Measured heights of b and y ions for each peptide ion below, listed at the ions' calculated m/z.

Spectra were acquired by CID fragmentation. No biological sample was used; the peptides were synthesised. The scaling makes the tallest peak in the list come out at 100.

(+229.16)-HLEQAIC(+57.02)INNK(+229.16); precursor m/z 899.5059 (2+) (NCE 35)
<peaks>
877.476: 100.0 y5
808.451: 71.0 b5
990.560: 60.0 y6
737.414: 58.0 b4
609.356: 57.0 b3
921.536: 52.0 b6
1189.656: 52.0 y8
1061.598: 50.0 y7
1318.699: 48.0 y9
604.362: 45.0 y3
1431.783: 38.0 y10
367.229: 37.0 b1
480.313: 33.0 b2
717.446: 28.0 y4
1081.566: 22.0 b7
1194.650: 17.0 b8
376.276: 16.0 y1
490.319: 15.0 y2
1308.693: 15.0 b9
1422.736: 10.0 b10
404.729: 2.0 b5++
716.395: 2.0 y10++
711.872: 1.0 b10++
</peaks>

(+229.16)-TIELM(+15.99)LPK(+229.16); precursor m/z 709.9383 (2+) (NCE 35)
<peaks>
473.328: 100.0 y2
573.345: 43.0 b3
946.548: 41.0 b6
686.429: 31.0 b4
833.464: 25.0 b5
586.413: 23.0 y3
846.532: 20.0 y5
444.302: 17.0 b2
376.276: 15.0 y1
331.218: 14.0 b1
975.575: 14.0 y6
733.448: 12.0 y4
1088.659: 9.0 y7
1043.601: 4.0 b7
</peaks>

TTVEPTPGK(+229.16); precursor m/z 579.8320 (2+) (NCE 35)
<peaks>
728.450: 100.0 y5
431.214: 42.0 b4
530.350: 32.0 y3
364.729: 21.0 y5++
629.314: 15.0 b6
429.250: 13.0 y6++
478.784: 9.0 y7++
857.493: 7.0 y6
302.171: 4.0 b3
528.266: 4.0 b5
631.398: 4.0 y4
433.297: 3.0 y2
529.308: 3.0 y8++
376.276: 2.0 y1
203.103: 1.0 b2
316.202: 1.0 y4++
783.388: 1.0 b8
</peaks>

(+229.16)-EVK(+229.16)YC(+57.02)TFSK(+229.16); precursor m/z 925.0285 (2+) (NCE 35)
<peaks>
745.926: 100.0 y8++
871.455: 78.0 y5
815.539: 38.0 b3
1034.518: 38.0 y6
978.602: 22.0 b4
711.424: 20.0 y4
376.276: 19.0 y1
1391.776: 18.0 y7
1490.844: 18.0 y8
463.308: 16.0 y2
696.391: 16.0 y7++
1386.749: 16.0 b7
359.213: 15.0 b1
1473.781: 15.0 b8
610.376: 14.0 y3
1239.681: 12.0 b6
458.281: 6.0 b2
620.344: 6.0 b6++
1138.633: 6.0 b5
693.878: 5.0 b7++
737.394: 4.0 b8++
569.820: 3.0 b5++
489.805: 2.0 b4++
</peaks>

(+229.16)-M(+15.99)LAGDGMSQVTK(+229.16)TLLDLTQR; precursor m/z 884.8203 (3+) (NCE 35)
<peaks>
960.543: 100.0 y15++
1068.576: 86.6 b16++
517.309: 80.5 y4
1138.628: 24.4 y19++
733.375: 23.2 b5
1082.086: 21.9 y18++
1046.567: 19.5 y17++
866.512: 18.3 y13++
847.455: 14.6 b12++
959.552: 11.0 y8
758.967: 8.5 y11++
1011.062: 8.5 b15++
632.336: 7.3 y5
1239.671: 7.3 b19++
377.206: 6.1 b1
745.420: 6.1 y6
790.397: 6.1 b6
822.996: 6.1 y12++
897.978: 6.1 b13++
954.520: 6.1 b14++
709.432: 4.9 y10++
921.437: 4.9 b7
1018.056: 4.9 y16++
1125.118: 4.9 b17++
490.290: 3.7 b2
561.327: 3.7 b3
1175.642: 3.7 b18++
1417.858: 3.7 y10
404.225: 2.4 y3
618.348: 2.4 b4
658.909: 2.4 y9++
932.032: 2.4 y14++
1008.469: 2.4 b8
1136.528: 2.4 b9
1316.810: 2.4 y9
303.178: 1.2 y2
1235.596: 1.2 b10
1516.926: 1.2 y11
</peaks>

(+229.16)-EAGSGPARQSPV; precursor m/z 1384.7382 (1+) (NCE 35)
<peaks>
1026.533: 100.0 y11
955.516: 25.0 b8
1170.606: 14.0 b10
1083.574: 11.0 b9
1267.659: 9.0 b11
754.421: 6.0 y7
631.325: 5.0 b5
799.415: 5.0 b7
811.442: 5.0 y8
898.474: 5.0 y9
574.303: 4.0 b4
586.331: 4.0 y5
487.271: 2.0 b3
728.378: 2.0 b6
430.230: 1.0 y4
</peaks>

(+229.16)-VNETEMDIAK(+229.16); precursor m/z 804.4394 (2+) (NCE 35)
<peaks>
1048.482: 100.0 b7
560.397: 91.0 y3
376.276: 34.0 y1
572.324: 31.0 b3
1036.555: 31.0 y7
1279.640: 31.0 y9
447.313: 22.0 y2
673.372: 21.0 b4
675.424: 18.0 y4
1161.566: 17.0 b8
1232.603: 17.0 b9
329.239: 14.0 b1
935.507: 14.0 y6
443.282: 12.0 b2
933.455: 11.0 b6
1165.597: 6.0 y8
640.324: 2.0 y9++
806.464: 2.0 y5
</peaks>

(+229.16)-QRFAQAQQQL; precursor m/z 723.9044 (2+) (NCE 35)
<peaks>
658.357: 100.0 b9++
594.328: 40.0 b8++
1059.590: 17.0 b7
860.494: 14.0 b5
530.298: 13.0 b7++
1187.648: 11.0 b8
931.531: 9.0 b6
516.278: 5.0 y4
732.435: 5.0 b4
514.330: 4.0 b2
661.398: 4.0 b3
1089.580: 4.0 y9
358.229: 3.0 b1
430.751: 3.0 b5++
466.269: 3.0 b6++
587.315: 2.0 y5
260.160: 1.0 y2
388.219: 1.0 y3
933.479: 1.0 y8
</peaks>

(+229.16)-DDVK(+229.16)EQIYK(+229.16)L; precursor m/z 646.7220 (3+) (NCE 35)
<peaks>
739.971: 100.0 y8++
893.566: 96.6 y5
460.224: 52.5 b2
587.329: 33.9 b6++
797.484: 32.2 y9++
523.300: 22.0 b5++
652.423: 22.0 y3
725.403: 16.9 b8++
345.197: 13.6 b1
765.507: 13.6 y4
489.360: 11.9 y2
458.779: 8.5 b4++
559.292: 5.1 b3
690.437: 5.1 y7++
1022.608: 5.1 y6
1045.593: 1.7 b5
1286.736: 1.7 b7
</peaks>

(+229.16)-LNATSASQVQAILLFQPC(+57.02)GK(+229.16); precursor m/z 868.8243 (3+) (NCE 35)
<peaks>
690.381: 100.0 y4
965.508: 27.7 y6
818.439: 25.5 y5
787.451: 6.4 b6
1078.592: 6.4 y7
376.276: 4.3 y1
1101.610: 4.3 b9
345.694: 3.2 y4++
593.328: 3.2 y3
1191.676: 3.2 y8
1413.790: 3.2 b12
433.297: 2.1 y2
528.334: 2.1 b3
596.341: 2.1 y8++
629.382: 2.1 b4
652.884: 2.1 y9++
801.966: 2.1 y12++
1002.542: 2.1 b8
1229.669: 2.1 b10
1300.706: 2.1 b11
457.297: 1.1 b2
945.029: 1.1 y15++
1526.874: 1.1 b13
</peaks>

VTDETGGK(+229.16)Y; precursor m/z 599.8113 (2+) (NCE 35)
<peaks>
509.274: 100.0 b8++
653.382: 70.0 y4
499.753: 68.0 y7++
754.430: 43.0 y5
546.241: 24.0 b5
445.193: 18.0 b4
998.499: 13.0 y7
539.339: 12.0 y2
550.277: 10.0 y8++
883.472: 7.0 y6
316.150: 5.0 b3
596.361: 5.0 y3
660.284: 5.0 b7
377.718: 4.0 y5++
201.123: 3.0 b2
442.240: 3.0 y6++
</peaks>